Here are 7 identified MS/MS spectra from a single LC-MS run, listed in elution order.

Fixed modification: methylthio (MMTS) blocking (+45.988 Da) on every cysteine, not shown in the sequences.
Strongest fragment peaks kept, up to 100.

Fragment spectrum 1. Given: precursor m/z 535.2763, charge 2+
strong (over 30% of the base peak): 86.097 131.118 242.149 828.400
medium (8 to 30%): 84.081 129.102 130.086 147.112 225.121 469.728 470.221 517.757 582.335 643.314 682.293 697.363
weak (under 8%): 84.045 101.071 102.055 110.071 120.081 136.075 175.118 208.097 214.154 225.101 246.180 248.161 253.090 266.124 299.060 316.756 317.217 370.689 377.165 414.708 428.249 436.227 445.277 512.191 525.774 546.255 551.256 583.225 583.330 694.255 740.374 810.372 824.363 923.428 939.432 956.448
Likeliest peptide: LQMDHQAVK [near certain, 99%]
Matched peaks: {"84.045": "imm. Q-NH3", "84.081": "imm. K-NH3", "86.097": "imm. L/I", "101.071": "imm. Q", "110.071": "imm. H", "129.102": "y_1-H2O", "130.086": "y_1-NH3", "147.112": "y_1", "214.154": "a_2", "225.121": "b_2-NH3", "242.149": "b_2", "246.180": "y_2", "253.090": "internal-DH", "266.124": "internal-HQ", "317.217": "y_3", "377.165": "b_6 2+", "414.708": "y_7 2+", "428.249": "y_4-NH3", "436.227": "internal-HQAV", "445.277": "y_4", "469.728": "y_8-H2O 2+", "470.221": "y_8-NH3 2+", "512.191": "internal-QMDH", "582.335": "y_5", "697.363": "y_6", "824.363": "b_7", "828.400": "y_7", "923.428": "b_8", "939.432": "y_8-NH3", "956.448": "y_8"}

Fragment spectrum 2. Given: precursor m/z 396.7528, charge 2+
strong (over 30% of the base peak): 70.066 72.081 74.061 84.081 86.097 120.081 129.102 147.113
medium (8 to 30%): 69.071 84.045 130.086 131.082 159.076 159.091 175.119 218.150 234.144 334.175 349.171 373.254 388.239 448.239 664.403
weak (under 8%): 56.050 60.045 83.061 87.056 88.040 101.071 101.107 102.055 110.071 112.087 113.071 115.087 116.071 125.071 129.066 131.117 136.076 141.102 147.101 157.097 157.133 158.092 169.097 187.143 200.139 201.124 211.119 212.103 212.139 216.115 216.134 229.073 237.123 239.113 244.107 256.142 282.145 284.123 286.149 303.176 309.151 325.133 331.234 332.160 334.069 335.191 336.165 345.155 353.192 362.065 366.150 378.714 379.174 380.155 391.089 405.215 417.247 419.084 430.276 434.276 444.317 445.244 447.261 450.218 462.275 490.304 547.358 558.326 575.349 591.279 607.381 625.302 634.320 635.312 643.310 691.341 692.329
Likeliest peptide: KGYILAK [near certain, 99%]
Matched peaks: {"84.081": "imm. K-NH3", "86.097": "imm. L/I", "101.107": "a_1", "129.102": "y_1-H2O", "130.086": "y_1-NH3", "136.076": "imm. Y", "147.113": "y_1", "169.097": "b_2-NH3", "200.139": "y_2-H2O", "201.124": "y_2-NH3", "218.150": "y_2", "331.234": "y_3", "332.160": "b_3-NH3", "334.175": "internal-GYI", "388.239": "p-NH3 2+", "434.276": "a_4", "444.317": "y_4", "445.244": "b_4-NH3", "447.261": "internal-GYIL", "462.275": "b_4", "547.358": "a_5", "558.326": "b_5-NH3", "575.349": "b_5", "607.381": "y_5", "664.403": "y_6"}

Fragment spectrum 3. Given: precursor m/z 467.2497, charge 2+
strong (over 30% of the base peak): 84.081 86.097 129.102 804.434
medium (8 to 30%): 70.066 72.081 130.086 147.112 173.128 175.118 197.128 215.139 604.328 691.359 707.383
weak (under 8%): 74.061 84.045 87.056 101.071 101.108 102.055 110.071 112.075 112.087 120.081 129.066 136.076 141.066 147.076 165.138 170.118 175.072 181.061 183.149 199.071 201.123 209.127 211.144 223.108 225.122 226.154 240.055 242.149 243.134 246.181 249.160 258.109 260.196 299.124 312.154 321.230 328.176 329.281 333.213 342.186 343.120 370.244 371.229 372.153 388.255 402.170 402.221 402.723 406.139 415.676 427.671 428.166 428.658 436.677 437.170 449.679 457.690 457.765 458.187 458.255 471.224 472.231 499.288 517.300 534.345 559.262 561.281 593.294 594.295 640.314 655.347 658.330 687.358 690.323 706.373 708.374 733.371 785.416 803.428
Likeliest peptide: ELSSEQLK [near certain, 99%]
Matched peaks: {"84.045": "imm. E-H2O", "84.081": "imm. K-NH3", "86.097": "imm. L/I", "101.071": "imm. Q", "101.108": "imm. K", "102.055": "a_1", "129.102": "y_1-H2O", "130.086": "y_1-NH3", "147.112": "y_1", "215.139": "a_2", "225.122": "b_2-H2O", "243.134": "b_2", "260.196": "y_2", "312.154": "b_3-H2O", "370.244": "y_3-H2O", "371.229": "y_3-NH3", "388.255": "y_3", "402.723": "y_7 2+", "499.288": "y_4-H2O", "517.300": "y_4", "604.328": "y_5", "691.359": "y_6"}
Likely also present: KPLMESVK (2+, m/z 466.27): b_2 226.154, y_2 246.181, y_3 333.213, y_5 593.294, b_7 785.416, y_7 803.428

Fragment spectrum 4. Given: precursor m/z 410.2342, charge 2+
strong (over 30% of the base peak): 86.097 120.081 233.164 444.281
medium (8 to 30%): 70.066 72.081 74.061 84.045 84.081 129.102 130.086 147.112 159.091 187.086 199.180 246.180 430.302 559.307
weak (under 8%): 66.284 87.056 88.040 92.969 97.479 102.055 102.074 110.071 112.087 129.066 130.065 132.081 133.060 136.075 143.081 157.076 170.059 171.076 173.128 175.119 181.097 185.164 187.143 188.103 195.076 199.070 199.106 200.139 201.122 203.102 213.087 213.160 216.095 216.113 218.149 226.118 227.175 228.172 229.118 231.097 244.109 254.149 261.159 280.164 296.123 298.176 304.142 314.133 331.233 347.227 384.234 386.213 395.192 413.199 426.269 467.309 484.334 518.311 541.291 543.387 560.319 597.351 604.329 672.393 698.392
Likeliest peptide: FIDPTVK [near certain, 99%]
Matched peaks: {"70.066": "imm. P", "72.081": "imm. V", "74.061": "imm. T", "84.081": "imm. K-NH3", "86.097": "imm. L/I", "88.040": "imm. D", "120.081": "imm. F", "129.102": "y_1-H2O", "130.086": "y_1-NH3", "147.112": "y_1", "173.128": "internal-TV-CO", "181.097": "internal-PT-H2O", "199.106": "internal-PT", "201.122": "internal-TV", "213.087": "internal-DP", "228.172": "y_2-H2O", "229.118": "internal-ID", "233.164": "a_2", "246.180": "y_2", "261.159": "b_2", "280.164": "internal-PTV-H2O", "296.123": "internal-DPT-H2O", "298.176": "internal-PTV", "314.133": "internal-DPT", "347.227": "y_3", "413.199": "internal-DPTV", "426.269": "y_4-H2O", "444.281": "y_4", "541.291": "y_5-H2O", "559.307": "y_5", "672.393": "y_6"}

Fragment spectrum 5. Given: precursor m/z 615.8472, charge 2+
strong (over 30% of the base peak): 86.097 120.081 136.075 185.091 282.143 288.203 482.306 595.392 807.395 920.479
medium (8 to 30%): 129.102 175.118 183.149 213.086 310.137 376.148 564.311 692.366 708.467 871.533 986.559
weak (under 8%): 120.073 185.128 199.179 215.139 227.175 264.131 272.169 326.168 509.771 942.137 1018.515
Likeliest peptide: FPDYILPIPR [near certain, 99%]
Matched peaks: {"86.097": "imm. L/I", "120.081": "imm. F", "136.075": "imm. Y", "175.118": "y_1", "185.091": "internal-PD-CO", "199.179": "internal-IL-CO", "213.086": "internal-PD", "227.175": "internal-IL", "272.169": "y_2", "376.148": "internal-PDY", "482.306": "y_4", "595.392": "y_5", "708.467": "y_6", "871.533": "y_7", "986.559": "y_8"}

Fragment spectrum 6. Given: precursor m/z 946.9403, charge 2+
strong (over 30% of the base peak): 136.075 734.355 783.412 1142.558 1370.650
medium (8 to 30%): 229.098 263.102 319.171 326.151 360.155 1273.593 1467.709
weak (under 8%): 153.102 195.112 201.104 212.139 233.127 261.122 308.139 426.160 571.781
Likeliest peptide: FDYPPMPFDGFLFGSR [very likely, 90%]
Matched peaks: {"136.075": "imm. Y", "195.112": "internal-PP", "201.104": "internal-PM-CO", "229.098": "internal-PM", "233.127": "internal-YP-CO", "261.122": "internal-YP", "263.102": "b_2", "319.171": "y_3", "326.151": "internal-PPM", "360.155": "internal-PFD", "426.160": "b_3", "571.781": "y_10 2+", "734.355": "y_13 2+", "783.412": "y_7", "1142.558": "y_10", "1273.593": "y_11", "1370.650": "y_12", "1467.709": "y_13"}

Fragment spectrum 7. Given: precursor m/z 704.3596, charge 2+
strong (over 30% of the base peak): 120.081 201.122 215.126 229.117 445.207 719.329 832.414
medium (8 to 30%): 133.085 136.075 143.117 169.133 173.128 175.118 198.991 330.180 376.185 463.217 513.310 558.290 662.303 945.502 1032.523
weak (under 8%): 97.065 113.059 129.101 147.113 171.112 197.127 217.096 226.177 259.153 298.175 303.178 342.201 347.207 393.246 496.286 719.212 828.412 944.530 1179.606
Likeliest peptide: DLFSILGCPAGLR [near certain, 99%]
Matched peaks: {"120.081": "imm. F", "143.117": "internal-LG-CO", "171.112": "internal-LG", "175.118": "y_1", "201.122": "a_2", "229.117": "b_2", "376.185": "b_3", "445.207": "b_4-H2O", "463.217": "b_4", "496.286": "y_5-NH3", "513.310": "y_5", "558.290": "b_5-H2O", "662.303": "y_6", "719.329": "y_7", "832.414": "y_8", "945.502": "y_9", "1032.523": "y_10", "1179.606": "y_11"}

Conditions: Species of origin: Saccharomyces cerevisiae. The study tests an affinity resin built from a high-affinity ubiquitin-binding domain (OtUBD) for enriching ubiquitylated proteins from budding yeast lysates. One experiment compares OtUBD resin with a control resin under native and denaturing lysis. A second compares OtUBD-enriched ubiquitylomes of wild-type yeast with E3 ligase deletion strains (bre1Δ, pib1Δ) by label-free quantitation. Sample conditions: material: whole cell lysate, affinity pulldown eluate; medium: YPD; time: mid-exponential phase. For digestion, trypsin was used. The mass spectrometer was Q Exactive.